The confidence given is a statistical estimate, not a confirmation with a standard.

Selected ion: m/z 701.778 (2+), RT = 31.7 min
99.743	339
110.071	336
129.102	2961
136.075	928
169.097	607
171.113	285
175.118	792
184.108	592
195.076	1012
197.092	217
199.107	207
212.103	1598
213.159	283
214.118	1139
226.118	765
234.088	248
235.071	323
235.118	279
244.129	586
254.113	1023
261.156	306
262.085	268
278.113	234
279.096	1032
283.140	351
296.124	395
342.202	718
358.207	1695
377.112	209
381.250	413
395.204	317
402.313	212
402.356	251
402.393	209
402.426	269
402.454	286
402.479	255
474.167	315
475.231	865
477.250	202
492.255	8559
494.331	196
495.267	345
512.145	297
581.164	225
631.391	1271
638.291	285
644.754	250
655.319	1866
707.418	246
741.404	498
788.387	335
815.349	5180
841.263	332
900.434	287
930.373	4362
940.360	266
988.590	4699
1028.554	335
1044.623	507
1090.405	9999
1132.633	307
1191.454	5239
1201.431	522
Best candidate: NPTC(cam)DC(cam)YPGYR
Assignment confidence: near certain, 99%
Other possibilities: none close
PTMs: carbamidomethylation on C4 and carbamidomethylation on C6
Chemical formula: C58H83N17O20S2
Matched intensity: 62%
Backbone bonds with an ion: 9 of 10
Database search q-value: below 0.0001
Peak identities:
mz,ion
175.118,y1
395.204,y3
492.255,y4
655.319,y5
815.349,y6
930.373,y7
1090.405,y8
1191.454,y9
644.754,y10^2+
212.103,b2
475.231,y4-NH3
638.291,y5-NH3
195.076,b2-NH3
296.124,b3-NH3
184.108,a2
199.107,int PT
234.088,int TC(cam)-CO
262.085,int TC(cam)
377.112,int TC(cam)D
474.167,int PTC(cam)D
136.075,imm. Y
Probable co-eluting peptide: LGDKPAIVIHPNK (2+), giving b2 171.113, y2 261.156, y3 358.207, y4 495.267, y6 707.418, y9 988.590, b10 1044.623

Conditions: Origin (species): Schistosoma mansoni. Sample conditions: material: esophageal fragment of adult worm; time: adult, 45 days after mouse infection. For digestion, trypsin was used. Data acquired on Q Exactive HF.